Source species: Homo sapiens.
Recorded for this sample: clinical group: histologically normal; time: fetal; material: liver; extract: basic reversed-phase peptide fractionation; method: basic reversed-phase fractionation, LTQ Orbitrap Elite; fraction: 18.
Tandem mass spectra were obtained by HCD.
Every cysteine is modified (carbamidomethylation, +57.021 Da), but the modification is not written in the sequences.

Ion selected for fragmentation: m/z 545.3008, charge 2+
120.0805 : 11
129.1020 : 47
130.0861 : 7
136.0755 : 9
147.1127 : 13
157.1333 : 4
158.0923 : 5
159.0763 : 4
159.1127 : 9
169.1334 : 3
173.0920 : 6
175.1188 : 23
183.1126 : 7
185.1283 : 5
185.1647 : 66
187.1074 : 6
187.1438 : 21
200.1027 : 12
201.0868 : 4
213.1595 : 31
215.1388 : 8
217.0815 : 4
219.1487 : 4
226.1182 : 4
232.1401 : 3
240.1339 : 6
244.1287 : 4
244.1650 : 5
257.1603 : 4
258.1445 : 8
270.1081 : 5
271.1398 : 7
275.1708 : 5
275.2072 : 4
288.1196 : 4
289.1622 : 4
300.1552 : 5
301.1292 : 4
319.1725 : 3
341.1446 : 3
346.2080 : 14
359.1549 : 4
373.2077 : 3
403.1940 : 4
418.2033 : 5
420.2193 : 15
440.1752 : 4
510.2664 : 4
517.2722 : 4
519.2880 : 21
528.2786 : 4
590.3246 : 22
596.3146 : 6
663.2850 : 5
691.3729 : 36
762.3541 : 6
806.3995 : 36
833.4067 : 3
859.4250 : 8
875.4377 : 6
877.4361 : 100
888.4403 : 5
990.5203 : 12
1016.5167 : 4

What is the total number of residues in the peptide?
Length: 11 residues.

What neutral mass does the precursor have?
By the relation M = (m/z − 1.00728) × 2, M is 1088.587 Da.

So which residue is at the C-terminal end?
It is arginine (R).

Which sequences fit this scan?
VLADTAVTSGR, 99%

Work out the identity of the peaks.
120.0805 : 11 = ?
129.1020 : 47 = ?
130.0861 : 7 = ?
136.0755 : 9 = ?
147.1127 : 13 = ?
157.1333 : 4 = LA-CO internal
158.0923 : 5 = y1-NH3
159.0763 : 4 = ?
159.1127 : 9 = ?
169.1334 : 3 = ?
173.0920 : 6 = TA internal
175.1188 : 23 = y1
183.1126 : 7 = ?
185.1283 : 5 = LA internal
185.1647 : 66 = a2
187.1074 : 6 = ?
187.1438 : 21 = ?
200.1027 : 12 = ?
201.0868 : 4 = ?
213.1595 : 31 = b2
215.1388 : 8 = ?
217.0815 : 4 = DT internal
219.1487 : 4 = ?
226.1182 : 4 = ?
232.1401 : 3 = y2
240.1339 : 6 = ?
244.1287 : 4 = ?
244.1650 : 5 = ?
257.1603 : 4 = ?
258.1445 : 8 = ?
270.1081 : 5 = ADT-H2O internal
271.1398 : 7 = ?
275.1708 : 5 = ?
275.2072 : 4 = ?
288.1196 : 4 = ADT internal
289.1622 : 4 = ?
300.1552 : 5 = LAD internal
301.1292 : 4 = ?
319.1725 : 3 = y3
341.1446 : 3 = ?
346.2080 : 14 = ?
359.1549 : 4 = ADTA internal
373.2077 : 3 = TAVT internal
403.1940 : 4 = y4-NH3
418.2033 : 5 = ?
420.2193 : 15 = y4
440.1752 : 4 = ?
510.2664 : 4 = ?
517.2722 : 4 = ?
519.2880 : 21 = y5
528.2786 : 4 = ?
590.3246 : 22 = y6
596.3146 : 6 = ?
663.2850 : 5 = ?
691.3729 : 36 = y7
762.3541 : 6 = ?
806.3995 : 36 = y8
833.4067 : 3 = ?
859.4250 : 8 = y9-H2O
875.4377 : 6 = ?
877.4361 : 100 = y9
888.4403 : 5 = ?
990.5203 : 12 = y10
1016.5167 : 4 = ?
Probably mixed in: SVYHKPPSAFVEGGR/3 at m/z 544.28, with b2 187.11, y3 289.16, y4 418.20, y5 517.27, y10 1016.52